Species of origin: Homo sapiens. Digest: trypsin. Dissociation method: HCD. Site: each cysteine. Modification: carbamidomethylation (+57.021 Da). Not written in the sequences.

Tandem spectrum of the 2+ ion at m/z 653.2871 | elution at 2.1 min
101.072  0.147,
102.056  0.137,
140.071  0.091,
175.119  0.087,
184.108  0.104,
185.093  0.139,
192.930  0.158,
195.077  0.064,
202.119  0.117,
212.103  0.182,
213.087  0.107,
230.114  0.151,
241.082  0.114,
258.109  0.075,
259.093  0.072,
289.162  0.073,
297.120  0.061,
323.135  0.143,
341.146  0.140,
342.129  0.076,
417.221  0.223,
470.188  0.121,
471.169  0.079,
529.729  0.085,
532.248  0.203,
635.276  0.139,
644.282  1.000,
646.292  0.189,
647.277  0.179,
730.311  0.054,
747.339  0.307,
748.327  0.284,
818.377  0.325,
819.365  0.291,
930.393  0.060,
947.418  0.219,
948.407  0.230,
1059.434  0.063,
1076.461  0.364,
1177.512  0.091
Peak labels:
644.282	parent-H2O²⁺
1076.461	y9
818.377	y7
747.339	y6
417.221	y3
947.418	y8
532.248	y4
646.292	y5
212.103	b2-H2O
230.114	b2
101.072	a1
341.146	b3-H2O
102.056	immonium E
470.188	b4-H2O
202.119	a2
241.082	internal Q[+0.9840]E-H2O
213.087	b2-NH3
1177.512	y10
175.119	y1
529.729	y9-H2O²⁺
471.169	b4-NH3
342.129	b3-NH3
289.162	y2
259.093	internal Q[+0.9840]E
1059.434	y9-NH3
930.393	y8-NH3
730.311	y6-NH3
Interpretation: QTQ[+0.9840]EATNDQNR - 0.99
Mods: deamidation on Q3
Molecular formula: C49H80N18O24
Calculated mass: 1304.5593 Da
Bond coverage: 10 of 10
Protein match: Cornulin (CRNN, Q9UBG3)
Residues: 256-266
Taxon: Homo sapiens
Neutral mass: 1304.560 Da
Order not fixed by the main ion series: none